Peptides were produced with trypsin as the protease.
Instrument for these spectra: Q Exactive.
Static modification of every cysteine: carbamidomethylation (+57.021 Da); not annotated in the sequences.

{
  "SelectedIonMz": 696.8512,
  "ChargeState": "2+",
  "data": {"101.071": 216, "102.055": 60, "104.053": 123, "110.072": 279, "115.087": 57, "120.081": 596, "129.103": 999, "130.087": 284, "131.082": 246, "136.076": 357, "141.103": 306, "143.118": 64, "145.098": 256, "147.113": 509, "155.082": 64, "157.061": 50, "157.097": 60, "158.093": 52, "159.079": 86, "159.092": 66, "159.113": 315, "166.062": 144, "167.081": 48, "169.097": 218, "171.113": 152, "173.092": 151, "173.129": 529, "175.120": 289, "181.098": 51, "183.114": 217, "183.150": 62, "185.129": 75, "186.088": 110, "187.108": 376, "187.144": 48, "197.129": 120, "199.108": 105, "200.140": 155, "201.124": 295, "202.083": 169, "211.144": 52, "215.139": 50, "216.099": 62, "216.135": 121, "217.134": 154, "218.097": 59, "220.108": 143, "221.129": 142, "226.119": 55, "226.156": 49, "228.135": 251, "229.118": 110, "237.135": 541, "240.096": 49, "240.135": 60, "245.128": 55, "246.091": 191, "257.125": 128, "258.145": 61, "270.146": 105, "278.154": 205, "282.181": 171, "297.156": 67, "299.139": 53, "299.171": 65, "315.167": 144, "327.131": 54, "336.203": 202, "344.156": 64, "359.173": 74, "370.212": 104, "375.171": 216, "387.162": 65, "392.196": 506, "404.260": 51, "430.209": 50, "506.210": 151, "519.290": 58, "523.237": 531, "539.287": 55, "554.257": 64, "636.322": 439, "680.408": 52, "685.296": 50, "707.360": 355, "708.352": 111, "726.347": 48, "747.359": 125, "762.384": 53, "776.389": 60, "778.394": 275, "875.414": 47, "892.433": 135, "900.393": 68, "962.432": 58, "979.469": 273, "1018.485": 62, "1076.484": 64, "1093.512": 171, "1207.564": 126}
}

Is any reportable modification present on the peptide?
No reportable modification.

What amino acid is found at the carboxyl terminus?
Lysine, symbol K.

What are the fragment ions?
147.113 [y1], 278.154 [y2], 392.196 [y3], 523.237 [y4], 636.322 [y5], 707.360 [y6], 778.394 [y7], 892.433 [y8], 979.469 [y9], 1093.512 [y10], 187.108 [b2], 129.103 [y1-H2O], 130.087 [y1-NH3], 375.171 [y3-NH3], 506.210 [y4-NH3], 875.414 [y8-NH3], 1076.484 [y10-NH3], 169.097 [b2-H2O], 282.181 [b3-H2O], 159.113 [a2], 257.125 [int. NAA], 297.156 [int. SLN-H2O], 315.167 [int. SLN], 344.156 [int. SNAA], 359.173 [int. LMN], 387.162 [int. NSNA], 430.209 [int. ALMN], 104.053 [imm M]

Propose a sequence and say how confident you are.
VSLNSNAALMNMK (prob. 99%)

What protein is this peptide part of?
41 kDa peptidyl-prolyl cis-trans isomerase (cyp41, Q9P3X9), residues 274 to 286.